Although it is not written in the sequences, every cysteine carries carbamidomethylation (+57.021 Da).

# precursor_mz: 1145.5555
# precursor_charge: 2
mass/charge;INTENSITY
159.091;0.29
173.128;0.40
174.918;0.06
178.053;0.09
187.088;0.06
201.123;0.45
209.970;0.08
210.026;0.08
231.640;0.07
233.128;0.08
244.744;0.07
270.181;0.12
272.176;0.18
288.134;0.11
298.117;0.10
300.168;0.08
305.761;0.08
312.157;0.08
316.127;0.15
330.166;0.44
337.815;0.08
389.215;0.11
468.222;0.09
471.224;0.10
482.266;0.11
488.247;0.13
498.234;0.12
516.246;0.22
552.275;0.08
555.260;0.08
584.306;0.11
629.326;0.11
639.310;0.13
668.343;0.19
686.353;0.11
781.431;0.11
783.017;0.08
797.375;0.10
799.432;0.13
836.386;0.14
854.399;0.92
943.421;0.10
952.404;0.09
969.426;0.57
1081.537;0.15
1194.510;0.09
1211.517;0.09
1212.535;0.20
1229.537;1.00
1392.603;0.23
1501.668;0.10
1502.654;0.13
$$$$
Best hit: SLEWIGLVYPYNGGTSYNQK selected as M+1 [90%]
Modified residues: none
Chemical formula: C106H153N25O32
Calculated monoisotopic mass: 2288.1113 Da
Explained intensity: 56%
Bond coverage: 11 of 19
Observed mass: 2289.096 Da (M+1 peak)
Stretches of unproven order: S1-L2, V8-N12, G14-T15, N18-K20
Peak annotations: imm. W at 159.091, a(2) at 173.128, b(2) at 201.123, int GLV at 270.181, int WI-CO at 272.176, int EW-CO at 288.134, int EW-H2O at 298.117, int WI at 300.168, b(3)-H2O at 312.157, int EW at 316.127, b(3) at 330.166, y(3) at 389.215, a(4) at 488.247, b(4)-H2O at 498.234, b(4) at 516.246, y(4) at 552.275, b(5) at 629.326, y(5) at 639.310, b(6)-H2O at 668.343, b(6) at 686.353, b(7)-H2O at 781.431, y(7) at 797.375, b(7) at 799.432, y(8)-H2O at 836.386, y(8) at 854.399, y(11)-NH3 at 1211.517

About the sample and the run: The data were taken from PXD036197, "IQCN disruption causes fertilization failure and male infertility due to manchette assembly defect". The sample derives from Mus musculus. Conditions of this sample: strain: C57BL/6J; material: testis; time: 8 weeks of age; extract: calmodulin immunoprecipitation eluate. enzyme=trypsin. Analysis was carried out on Q Exactive HF. Multiply charged fragments may be listed at their singly charged m/z, since the data were charge-deconvoluted.